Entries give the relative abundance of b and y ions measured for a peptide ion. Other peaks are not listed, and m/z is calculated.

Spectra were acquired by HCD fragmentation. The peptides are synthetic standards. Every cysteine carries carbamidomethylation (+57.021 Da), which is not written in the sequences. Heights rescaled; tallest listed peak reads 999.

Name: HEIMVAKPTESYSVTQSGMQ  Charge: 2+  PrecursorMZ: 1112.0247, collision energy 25
147.0764 -- 596 [y1]
267.1088 -- 788 [b2]
380.1928 -- 470 [b3]
422.1704 -- 734 [y4]
511.2333 -- 341 [b4]
550.2289 -- 429 [y5]
610.3018 -- 999 [b5]
651.2767 -- 751 [y6]
681.3389 -- 945 [b6]
737.3558 -- 292 [b13++]
809.4338 -- 950 [b7]
837.3771 -- 330 [y8]
901.4431 -- 421 [b16++]
944.9591 -- 299 [b17++]
973.4698 -- 646 [b18++]
1038.9901 -- 604 [b19++]
1136.5769 -- 360 [b10]
1386.6722 -- 338 [b12]
1414.6155 -- 568 [y13]
1542.7104 -- 354 [y14]
1572.7727 -- 778 [b14]
1673.8203 -- 225 [b15]
1801.8789 -- 338 [b16]
1956.9406 -- 222 [y18]

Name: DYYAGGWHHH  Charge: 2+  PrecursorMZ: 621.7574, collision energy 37
156.0768 -- 800 [y1]
279.0975 -- 999 [b2]
293.1357 -- 554 [y2]
337.1513 -- 57 [y5++]
365.6620 -- 199 [y6++]
401.1806 -- 217 [y7++]
430.1946 -- 306 [y3]
442.1609 -- 134 [b3]
482.7123 -- 60 [y8++]
513.1980 -- 19 [b4]
616.2739 -- 55 [y4]
673.2953 -- 112 [y5]
730.3168 -- 391 [y6]
801.3539 -- 412 [y7]
813.3203 -- 7 [b7]
950.3792 -- 14 [b8]
964.4172 -- 131 [y8]

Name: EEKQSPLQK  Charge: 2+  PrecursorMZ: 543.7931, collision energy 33
147.1128 -- 954 [y1]
275.1714 -- 438 [y2]
485.3082 -- 555 [y4]
572.3402 -- 999 [y5]
700.3988 -- 390 [y6]
828.4938 -- 343 [y7]

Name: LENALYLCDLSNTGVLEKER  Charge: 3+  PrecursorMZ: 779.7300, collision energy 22
175.1190 -- 9 [y1]
243.1339 -- 341 [b2]
304.1616 -- 7 [y2]
337.6952 -- 6 [y5++]
357.1768 -- 126 [b3]
415.7402 -- 8 [y7++]
428.2140 -- 249 [b4]
432.2565 -- 9 [y3]
466.2640 -- 5 [y8++]
523.2855 -- 22 [y9++]
541.2980 -- 215 [b5]
561.2991 -- 9 [y4]
566.8015 -- 29 [y10++]
623.3435 -- 22 [y11++]
674.3832 -- 17 [y5]
680.8570 -- 41 [y12++]
704.3614 -- 90 [b6]
760.8723 -- 290 [y13++]
817.4143 -- 530 [y14++]
830.4730 -- 16 [y7]
898.9460 -- 999 [y15++]
931.5208 -- 8 [y8]
955.4880 -- 485 [y16++]
977.4761 -- 6 [b8]
991.0066 -- 176 [y17++]
1045.5636 -- 6 [y9]
1048.0281 -- 610 [y18++]
1092.5031 -- 8 [b9]
1112.5493 -- 79 [y19++]
1132.5957 -- 13 [y10]
1205.5870 -- 6 [b10]
1245.6797 -- 7 [y11]
1360.7067 -- 4 [y12]

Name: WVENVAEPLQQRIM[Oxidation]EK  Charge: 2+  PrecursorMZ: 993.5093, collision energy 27
276.1554 -- 29 [y2]
286.1550 -- 120 [b2]
415.1976 -- 87 [b3]
423.1908 -- 68 [y3]
529.2405 -- 167 [b4]
536.2748 -- 39 [y4]
579.8186 -- 28 [y9++]
628.3090 -- 257 [b5]
644.3399 -- 18 [y10++]
679.8585 -- 40 [y11++]
692.3760 -- 58 [y5]
699.3461 -- 112 [b6]
729.3927 -- 24 [y12++]
786.4141 -- 238 [y13++]
820.4346 -- 76 [y6]
828.3887 -- 153 [b7]
850.9354 -- 472 [y14++]
855.9352 -- 31 [b14++]
900.4697 -- 98 [y15++]
920.4565 -- 65 [b15++]
925.4414 -- 20 [b8]
948.4931 -- 68 [y7]
1038.5255 -- 29 [b9]
1158.6300 -- 999 [y9]
1287.6726 -- 317 [y10]
1358.7097 -- 571 [y11]
1450.7438 -- 34 [b12]
1457.7781 -- 97 [y12]
1563.8278 -- 58 [b13]
1571.8210 -- 70 [y13]
1700.8636 -- 89 [y14]
1710.8632 -- 26 [b14]

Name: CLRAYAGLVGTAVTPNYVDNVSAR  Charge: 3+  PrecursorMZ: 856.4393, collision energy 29
175.1190 -- 173 [y1]
333.1881 -- 52 [y3]
396.6947 -- 35 [b7++]
430.2231 -- 38 [b3]
453.2367 -- 200 [b8++]
502.7709 -- 209 [b9++]
531.2817 -- 113 [b10++]
546.2994 -- 166 [y5]
567.7805 -- 224 [y10++]
581.8055 -- 115 [b11++]
617.3240 -- 34 [b12++]
618.3044 -- 136 [y11++]
661.3264 -- 141 [y6]
664.3235 -- 40 [b5]
717.3821 -- 100 [b14++]
735.3607 -- 67 [b6]
760.3948 -- 151 [y7]
792.3821 -- 119 [b7]
905.4662 -- 506 [b8]
923.4581 -- 114 [y8]
1004.5346 -- 209 [b9]
1037.5011 -- 121 [y9]
1061.5560 -- 123 [b10]
1069.5475 -- 39 [y21++]
1134.5538 -- 999 [y10]
1162.6038 -- 84 [b11]
1233.6409 -- 165 [b12]
1235.6014 -- 414 [y11]
1332.7092 -- 102 [b13]
1334.6699 -- 210 [y12]
1405.7070 -- 66 [y13]
1433.7570 -- 86 [b14]

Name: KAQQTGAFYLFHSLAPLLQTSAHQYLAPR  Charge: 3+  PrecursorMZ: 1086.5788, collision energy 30
110.0708 -- 288 [Imm-H]
175.1190 -- 154 [y1]
200.1394 -- 115 [b2]
272.1717 -- 265 [y2]
328.1979 -- 169 [b3]
343.2088 -- 216 [y3]
456.2565 -- 63 [b4]
557.3042 -- 127 [b5]
614.3256 -- 76 [b6]
619.3562 -- 100 [y5]
685.3628 -- 103 [b7]
696.8566 -- 265 [b12++]
740.3726 -- 627 [b13++]
747.4148 -- 122 [y6]
796.9146 -- 293 [b14++]
797.9387 -- 657 [y14++]
832.4312 -- 999 [b8]
832.4332 -- 999 [b15++]
884.4737 -- 300 [y7]
933.5153 -- 107 [y17++]
937.5016 -- 101 [b17++]
955.5108 -- 209 [y8]
994.0436 -- 160 [b18++]
995.4945 -- 207 [b9]
1002.0447 -- 126 [y18++]
1042.5428 -- 255 [y9]
1108.5786 -- 236 [b10]
1108.5968 -- 236 [b20++]
1143.5906 -- 395 [y10]
1255.6470 -- 289 [b11]
1271.6492 -- 486 [y11]
1384.7332 -- 260 [y12]
1392.7059 -- 133 [b12]
1594.8700 -- 917 [y14]
1663.8591 -- 210 [b15]
1665.9071 -- 283 [y15]

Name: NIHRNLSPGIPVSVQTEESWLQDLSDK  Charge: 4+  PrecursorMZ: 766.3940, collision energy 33
147.1128 -- 433 [y1]
175.0895 -- 43 [y3++]
228.1343 -- 226 [b2]
262.1397 -- 193 [y2]
349.1718 -- 487 [y3]
374.7143 -- 89 [b6++]
409.7163 -- 96 [y7++]
418.2303 -- 268 [b7++]
462.2558 -- 341 [y4]
495.2674 -- 793 [b9++]
521.2943 -- 58 [b4]
546.2720 -- 79 [y9++]
551.8094 -- 856 [b10++]
577.2828 -- 489 [y5]
600.3358 -- 217 [b11++]
649.8701 -- 221 [b12++]
693.3860 -- 280 [b13++]
705.3414 -- 574 [y6]
748.4213 -- 201 [b6]
818.4254 -- 766 [y7]
829.4311 -- 59 [b22+++]
835.4533 -- 392 [b7]
905.4681 -- 58 [b24+++]
921.9947 -- 46 [b17++]
989.5275 -- 323 [b9]
1004.5048 -- 295 [y8]
1091.5367 -- 342 [y9]
1102.6116 -- 999 [b10]
1220.5793 -- 205 [y10]
1298.7328 -- 51 [b12]
1349.6219 -- 71 [y11]
1450.6697 -- 98 [y12]

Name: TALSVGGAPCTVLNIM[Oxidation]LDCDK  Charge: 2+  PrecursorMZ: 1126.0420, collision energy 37
147.1128 -- 107 [y1]
173.0921 -- 999 [b2]
262.1397 -- 166 [y2]
286.1761 -- 326 [b3]
373.2082 -- 263 [b4]
422.1704 -- 597 [y3]
537.1973 -- 507 [y4]
650.2814 -- 499 [y5]
797.3168 -- 513 [y6]
797.8673 -- 55 [y13++]
910.4009 -- 217 [y7]
1024.4438 -- 279 [y8]
1137.5278 -- 168 [y9]
1236.5963 -- 50 [y10]
1337.6439 -- 62 [y11]
1594.7274 -- 112 [y13]

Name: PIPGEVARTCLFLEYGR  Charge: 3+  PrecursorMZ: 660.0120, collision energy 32
175.1190 -- 19 [y1]
211.1441 -- 89 [b2]
232.1404 -- 5 [y2]
319.1689 -- 2 [y5++]
392.7030 -- 2 [y6++]
395.2037 -- 46 [y3]
494.2609 -- 2 [b5]
524.2463 -- 25 [y4]
541.2766 -- 3 [b10++]
637.3304 -- 26 [y5]
657.8348 -- 6 [y10++]
693.3533 -- 31 [y11++]
742.8876 -- 61 [y12++]
784.3988 -- 20 [y6]
807.4089 -- 44 [y13++]
835.9196 -- 183 [y14++]
884.4460 -- 999 [y15++]
897.4828 -- 10 [y7]
940.9880 -- 14 [y16++]
1057.5135 -- 6 [y8]
1158.5612 -- 11 [y9]

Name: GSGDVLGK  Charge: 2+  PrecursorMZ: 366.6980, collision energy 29
145.0608 -- 423 [b2]
147.1128 -- 352 [y1]
204.1343 -- 660 [y2]
317.1092 -- 40 [b4]
317.2183 -- 357 [y3]
338.1872 -- 139 [y7++]
416.2867 -- 257 [y4]
531.3137 -- 238 [y5]
588.3351 -- 999 [y6]

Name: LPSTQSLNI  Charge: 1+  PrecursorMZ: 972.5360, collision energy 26
211.1441 -- 110 [b2]
246.1448 -- 49 [y2]
298.1761 -- 42 [b3]
359.2289 -- 30 [y3]
399.2238 -- 110 [b4]
446.2609 -- 42 [y4]
527.2824 -- 792 [b5]
574.3195 -- 176 [y5]
614.3144 -- 725 [b6]
675.3672 -- 137 [y6]
727.3985 -- 894 [b7]
762.3992 -- 62 [y7]
841.4414 -- 999 [b8]
859.4520 -- 660 [y8]